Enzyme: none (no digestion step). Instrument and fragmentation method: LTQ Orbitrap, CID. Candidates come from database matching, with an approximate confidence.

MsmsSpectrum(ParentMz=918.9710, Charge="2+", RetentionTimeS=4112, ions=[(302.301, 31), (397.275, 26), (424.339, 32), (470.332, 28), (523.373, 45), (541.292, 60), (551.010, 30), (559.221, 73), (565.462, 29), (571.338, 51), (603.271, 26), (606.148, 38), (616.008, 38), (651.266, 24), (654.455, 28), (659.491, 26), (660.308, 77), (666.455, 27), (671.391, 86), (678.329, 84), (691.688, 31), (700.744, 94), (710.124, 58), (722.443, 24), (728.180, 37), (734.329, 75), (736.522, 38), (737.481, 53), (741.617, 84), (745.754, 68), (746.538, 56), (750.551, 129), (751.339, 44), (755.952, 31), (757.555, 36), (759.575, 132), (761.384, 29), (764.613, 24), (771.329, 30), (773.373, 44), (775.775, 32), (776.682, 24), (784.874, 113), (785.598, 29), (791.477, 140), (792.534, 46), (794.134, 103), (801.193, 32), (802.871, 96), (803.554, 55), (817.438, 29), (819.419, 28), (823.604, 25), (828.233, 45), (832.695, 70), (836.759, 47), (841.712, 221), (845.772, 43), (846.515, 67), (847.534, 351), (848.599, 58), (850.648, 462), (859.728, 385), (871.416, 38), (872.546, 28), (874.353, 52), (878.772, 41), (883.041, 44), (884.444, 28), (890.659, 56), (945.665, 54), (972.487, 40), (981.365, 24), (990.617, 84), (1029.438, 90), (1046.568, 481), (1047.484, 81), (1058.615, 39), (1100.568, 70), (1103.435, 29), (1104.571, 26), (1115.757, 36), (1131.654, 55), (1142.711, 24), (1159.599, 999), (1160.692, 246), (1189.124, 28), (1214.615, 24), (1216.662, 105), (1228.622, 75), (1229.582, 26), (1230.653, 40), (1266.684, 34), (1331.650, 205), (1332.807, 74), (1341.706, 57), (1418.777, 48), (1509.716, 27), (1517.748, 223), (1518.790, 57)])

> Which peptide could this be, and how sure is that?
* TPESRYLAQIGDSVSLT, 98%

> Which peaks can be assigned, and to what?
y6-H2O: 603.271
y7-H2O: 660.308
y7: 678.329
b6: 734.329
y8-H2O: 773.373
b15²⁺: 802.871
y10-H2O: 972.487
b9: 1046.568
b10: 1159.599
b11: 1216.662
y12: 1266.684
b12: 1331.650
b14: 1517.748